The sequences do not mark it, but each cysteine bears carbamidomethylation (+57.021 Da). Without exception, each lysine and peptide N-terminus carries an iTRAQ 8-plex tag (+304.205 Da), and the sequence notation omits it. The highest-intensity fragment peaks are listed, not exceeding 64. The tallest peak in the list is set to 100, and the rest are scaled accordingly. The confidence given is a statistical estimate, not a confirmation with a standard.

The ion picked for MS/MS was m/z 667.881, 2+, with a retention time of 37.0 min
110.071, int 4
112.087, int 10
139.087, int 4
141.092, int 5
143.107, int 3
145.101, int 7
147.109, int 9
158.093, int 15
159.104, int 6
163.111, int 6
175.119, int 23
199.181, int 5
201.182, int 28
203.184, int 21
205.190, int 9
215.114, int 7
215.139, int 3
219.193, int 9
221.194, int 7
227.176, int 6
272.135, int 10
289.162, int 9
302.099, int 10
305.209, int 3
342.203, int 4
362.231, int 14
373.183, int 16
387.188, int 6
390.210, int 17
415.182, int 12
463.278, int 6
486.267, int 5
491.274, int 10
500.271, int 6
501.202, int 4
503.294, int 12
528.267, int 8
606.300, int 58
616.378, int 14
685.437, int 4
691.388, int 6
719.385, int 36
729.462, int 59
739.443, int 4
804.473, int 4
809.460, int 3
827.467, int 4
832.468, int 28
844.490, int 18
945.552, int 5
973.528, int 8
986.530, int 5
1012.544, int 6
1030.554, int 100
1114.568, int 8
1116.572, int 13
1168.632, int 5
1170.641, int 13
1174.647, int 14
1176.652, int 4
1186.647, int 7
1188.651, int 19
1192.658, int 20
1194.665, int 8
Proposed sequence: GEDILITGGR
Est. probability: 0.99
Alternatives: none found
Elemental formula: C50[13C]7H99N16[15N]O19 | Theoretical neutral mass: 1333.7508 Da | Explained intensity: 51% | Bonds covered: 8 of 9 | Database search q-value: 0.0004
Fragment assignments: [(112.087, "R-NH3 immonium"), (158.093, "y1-NH3"), (175.119, "y1"), (199.181, "IL-CO internal"), (215.114, "y2-NH3"), (215.139, "IT internal"), (227.176, "IL internal"), (272.135, "y3-NH3"), (289.162, "y3"), (305.209, "tag ion"), (342.203, "DIL internal"), (362.231, "b1"), (373.183, "y4-NH3"), (390.210, "y4"), (463.278, "a2"), (486.267, "y5-NH3"), (491.274, "b2"), (503.294, "y5"), (606.300, "b3"), (616.378, "y6"), (691.388, "a4"), (719.385, "b4"), (729.462, "y7"), (804.473, "a5"), (827.467, "y8-NH3"), (832.468, "b5"), (844.490, "y8"), (945.552, "b6"), (973.528, "y9")]

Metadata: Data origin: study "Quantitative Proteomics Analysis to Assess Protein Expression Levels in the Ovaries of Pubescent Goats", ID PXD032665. The sample was sourced from Capra hircus. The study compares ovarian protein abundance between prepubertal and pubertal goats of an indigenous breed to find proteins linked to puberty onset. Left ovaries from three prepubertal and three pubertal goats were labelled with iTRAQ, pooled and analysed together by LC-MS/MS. Conditions of this sample: strain: Anhui white goat; material: ovary; itraq mix: prepubertal and pubertal ovaries. Proteins were digested with trypsin. The instrument was Q Exactive HF.